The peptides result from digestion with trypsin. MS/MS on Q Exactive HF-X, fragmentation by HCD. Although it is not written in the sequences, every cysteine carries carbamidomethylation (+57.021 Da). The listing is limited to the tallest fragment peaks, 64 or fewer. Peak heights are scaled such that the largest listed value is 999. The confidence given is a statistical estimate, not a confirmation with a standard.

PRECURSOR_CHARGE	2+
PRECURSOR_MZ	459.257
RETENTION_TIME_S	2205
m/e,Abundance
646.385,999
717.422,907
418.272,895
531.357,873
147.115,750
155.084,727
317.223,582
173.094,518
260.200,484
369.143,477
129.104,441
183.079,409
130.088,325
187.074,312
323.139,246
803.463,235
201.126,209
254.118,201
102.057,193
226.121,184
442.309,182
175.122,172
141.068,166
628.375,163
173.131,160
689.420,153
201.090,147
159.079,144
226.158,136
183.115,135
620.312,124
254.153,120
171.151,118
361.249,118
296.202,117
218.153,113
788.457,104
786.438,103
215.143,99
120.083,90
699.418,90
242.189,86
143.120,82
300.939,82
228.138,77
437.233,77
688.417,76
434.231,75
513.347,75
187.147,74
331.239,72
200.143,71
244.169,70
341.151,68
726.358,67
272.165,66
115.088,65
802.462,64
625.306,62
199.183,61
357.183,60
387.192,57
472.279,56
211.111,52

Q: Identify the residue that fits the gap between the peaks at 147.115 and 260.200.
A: Measured gap 113.085 versus residue mass 113.084: a match to leucine or isoleucine (L/I).

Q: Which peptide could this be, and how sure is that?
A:
- EAADLTGLK | 99%

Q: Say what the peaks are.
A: 102.057 (a1); 129.104 (y1-H2O); 130.088 (y1-NH3); 141.068 (internal TG-H2O); 147.115 (y1); 159.079 (internal TG); 173.094 (a2); 183.079 (b2-H2O); 187.074 (internal AD); 187.147 (internal LT-CO); 201.090 (b2); 201.126 (y4-NH3(2+)); 215.143 (internal LT); 242.189 (y2-H2O); 254.118 (b3-H2O); 254.153 (internal LTG-H2O); 260.200 (y2); 272.165 (internal LTG); 317.223 (y3); 369.143 (b4-H2O); 387.192 (internal DLTG); 418.272 (y4); 513.347 (y5-H2O); 531.357 (y5); 628.375 (y6-H2O); 646.385 (y6); 699.418 (y7-H2O); 717.422 (y7); 788.457 (y8)

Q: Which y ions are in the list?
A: y1, y2, y3, y4, y5, y6, y7 and y8.

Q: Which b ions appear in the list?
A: b2.

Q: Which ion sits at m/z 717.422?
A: The ion y7 gives the peak at m/z 717.422; it corresponds to the last 7 residues (ADLTGLK), charge 1+.

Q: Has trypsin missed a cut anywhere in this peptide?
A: None were missed.